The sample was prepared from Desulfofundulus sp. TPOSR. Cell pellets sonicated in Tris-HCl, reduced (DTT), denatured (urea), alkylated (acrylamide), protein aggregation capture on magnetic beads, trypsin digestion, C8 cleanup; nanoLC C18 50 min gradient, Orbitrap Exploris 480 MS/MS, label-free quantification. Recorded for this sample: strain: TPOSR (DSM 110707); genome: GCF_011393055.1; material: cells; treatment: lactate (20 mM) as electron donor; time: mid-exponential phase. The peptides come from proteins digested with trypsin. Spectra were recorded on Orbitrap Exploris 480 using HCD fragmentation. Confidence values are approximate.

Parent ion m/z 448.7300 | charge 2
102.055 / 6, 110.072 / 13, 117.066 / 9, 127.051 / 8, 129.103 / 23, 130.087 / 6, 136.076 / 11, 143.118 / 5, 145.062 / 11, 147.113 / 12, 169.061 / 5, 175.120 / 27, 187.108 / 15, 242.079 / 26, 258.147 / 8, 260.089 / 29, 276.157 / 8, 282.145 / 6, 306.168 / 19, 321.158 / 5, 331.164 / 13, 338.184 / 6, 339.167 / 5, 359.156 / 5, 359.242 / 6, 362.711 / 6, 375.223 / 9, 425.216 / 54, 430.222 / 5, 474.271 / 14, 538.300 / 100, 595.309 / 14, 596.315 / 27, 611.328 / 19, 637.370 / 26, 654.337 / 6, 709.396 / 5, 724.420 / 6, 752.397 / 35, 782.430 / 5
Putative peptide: GSDVISYR
Confidence: 99%
PTMs: none; Mass error: +6.1 ppm; Intensity explained: 60%; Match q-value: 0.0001; Residues the ladder does not order: G1-S2
Peak assignments: 117.07 a2 | 127.05 b2-H2O | 136.08 immonium Y | 145.06 b2 | 175.12 y1 | 242.08 b3-H2O | 260.09 b3 | 321.16 y2-NH3 | 331.16 a4 | 338.18 y2 | 359.16 b4 | 425.22 y3 | 538.30 y4 | 637.37 y5 | 752.40 y6